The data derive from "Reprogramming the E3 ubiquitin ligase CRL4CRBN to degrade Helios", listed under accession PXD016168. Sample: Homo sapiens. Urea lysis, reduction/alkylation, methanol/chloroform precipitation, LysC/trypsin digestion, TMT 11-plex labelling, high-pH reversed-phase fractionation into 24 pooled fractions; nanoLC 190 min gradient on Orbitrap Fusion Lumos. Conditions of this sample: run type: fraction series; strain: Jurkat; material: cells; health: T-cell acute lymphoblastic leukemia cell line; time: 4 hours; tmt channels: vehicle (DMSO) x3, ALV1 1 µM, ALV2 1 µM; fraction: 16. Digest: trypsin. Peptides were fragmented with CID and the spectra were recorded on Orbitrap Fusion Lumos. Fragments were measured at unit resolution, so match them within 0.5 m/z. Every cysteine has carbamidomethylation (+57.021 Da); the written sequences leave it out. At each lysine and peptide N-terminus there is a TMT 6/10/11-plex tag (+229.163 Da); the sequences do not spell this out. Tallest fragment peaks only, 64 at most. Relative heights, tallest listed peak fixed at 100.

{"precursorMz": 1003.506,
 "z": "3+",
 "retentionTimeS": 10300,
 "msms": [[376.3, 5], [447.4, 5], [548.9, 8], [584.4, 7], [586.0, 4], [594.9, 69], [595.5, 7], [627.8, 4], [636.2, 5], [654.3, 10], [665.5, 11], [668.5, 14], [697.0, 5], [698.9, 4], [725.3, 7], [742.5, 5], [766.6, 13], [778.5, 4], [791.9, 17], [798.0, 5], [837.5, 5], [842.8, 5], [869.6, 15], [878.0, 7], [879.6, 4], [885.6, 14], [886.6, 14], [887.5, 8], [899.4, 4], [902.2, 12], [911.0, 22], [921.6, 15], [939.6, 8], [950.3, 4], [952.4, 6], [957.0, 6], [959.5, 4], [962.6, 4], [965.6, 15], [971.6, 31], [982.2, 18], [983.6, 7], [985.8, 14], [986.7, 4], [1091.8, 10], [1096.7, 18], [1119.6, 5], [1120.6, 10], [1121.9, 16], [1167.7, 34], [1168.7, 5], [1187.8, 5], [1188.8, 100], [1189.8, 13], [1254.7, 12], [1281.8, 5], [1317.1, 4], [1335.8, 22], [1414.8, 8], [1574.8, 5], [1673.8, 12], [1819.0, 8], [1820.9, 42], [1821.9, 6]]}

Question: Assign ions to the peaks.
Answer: 376.3 [y1], 447.4 [y2], 665.5 [y4], 766.6 [y5], 879.6 [y6], 1091.8 [y8], 1188.8 [y9], 594.9 [y9²⁺], 1335.8 [y10], 668.5 [y10²⁺], 798.0 [y12²⁺], 878.0 [y13²⁺], 921.6 [y14²⁺], 957.0 [y15²⁺], 869.6 [b6], 983.6 [b7], 1096.7 [b8], 548.9 [b8²⁺], 1167.7 [b9], 584.4 [b9²⁺], 1254.7 [b10], 1414.8 [b11], 1574.8 [b12], 1673.8 [b13], 837.5 [b13²⁺], 1820.9 [b14], 911.0 [b14²⁺], 959.5 [b15²⁺], 1121.9 [b18²⁺], 1281.8 [b21²⁺], 965.6 [b7-H2O], 698.9 [b11-H2O²⁺], 902.2 [b14-H2O²⁺], 742.5 [a5], 1168.7 [b9 iso1], 1189.8 [y9 iso1], 1821.9 [b14 iso1]

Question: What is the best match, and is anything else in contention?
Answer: PNSNQVNLASCCVM[+15.9949]PPDLTAFAK, secure

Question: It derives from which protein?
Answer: Glutamate--cysteine ligase regulatory subunit (GCLM, P48507), residues 183 to 205.

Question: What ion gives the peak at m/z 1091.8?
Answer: The ion observed at m/z 1091.8 is y8. It represents the last 8 residues (PDLTAFAK), charge 1+.